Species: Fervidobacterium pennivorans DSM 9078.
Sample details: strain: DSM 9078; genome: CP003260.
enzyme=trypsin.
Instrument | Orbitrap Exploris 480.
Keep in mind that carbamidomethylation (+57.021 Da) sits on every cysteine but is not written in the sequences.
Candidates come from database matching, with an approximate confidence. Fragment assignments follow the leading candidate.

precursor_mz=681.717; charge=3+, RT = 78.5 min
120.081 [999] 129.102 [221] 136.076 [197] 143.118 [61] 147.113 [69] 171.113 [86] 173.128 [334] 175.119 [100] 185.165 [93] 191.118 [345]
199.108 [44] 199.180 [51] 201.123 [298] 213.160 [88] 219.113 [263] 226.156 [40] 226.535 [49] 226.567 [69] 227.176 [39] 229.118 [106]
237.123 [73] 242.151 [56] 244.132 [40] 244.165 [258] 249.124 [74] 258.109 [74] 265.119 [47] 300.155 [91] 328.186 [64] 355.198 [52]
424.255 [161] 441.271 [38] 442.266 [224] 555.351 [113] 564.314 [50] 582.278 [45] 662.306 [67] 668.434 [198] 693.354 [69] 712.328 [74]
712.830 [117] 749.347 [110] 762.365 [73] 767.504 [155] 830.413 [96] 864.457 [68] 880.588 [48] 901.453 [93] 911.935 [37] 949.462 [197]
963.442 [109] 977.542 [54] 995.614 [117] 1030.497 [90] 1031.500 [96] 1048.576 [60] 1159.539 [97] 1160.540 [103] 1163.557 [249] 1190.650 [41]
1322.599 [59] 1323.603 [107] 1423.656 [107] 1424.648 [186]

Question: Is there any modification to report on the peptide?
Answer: No, nothing to report.

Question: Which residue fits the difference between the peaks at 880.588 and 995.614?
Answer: The match is aspartate (D): gap 115.026, residue mass 115.027.

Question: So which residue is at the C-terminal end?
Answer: That is lysine (K).

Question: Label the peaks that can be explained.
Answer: 147.113: y1; 244.165: y2; 442.266: y4; 555.351: y5; 668.434: y6; 767.504: y7; 880.588: y8; 995.614: y9; 201.123: b2; 949.462: b8; 1163.557: b10; 582.278: b10(2+); 129.102: y1-H2O; 226.156: y2-H2O; 328.186: y3-NH3; 424.255: y4-H2O; 1031.500: b9-NH3; 173.128: a2; 441.271: int(DIVL); 136.076: imm(Y)

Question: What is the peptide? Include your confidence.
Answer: TVLKDYNDVDIVLIPTPK [very strong, 99%]

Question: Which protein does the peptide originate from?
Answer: Polymerase/histidinol phosphatase N-terminal domain-containing protein (Ferpe_0423, H9UAM0), residues 485 to 502.

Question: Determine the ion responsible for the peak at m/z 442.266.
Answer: m/z 442.266 = y4; the last 4 residues (PTPK), charge 1+.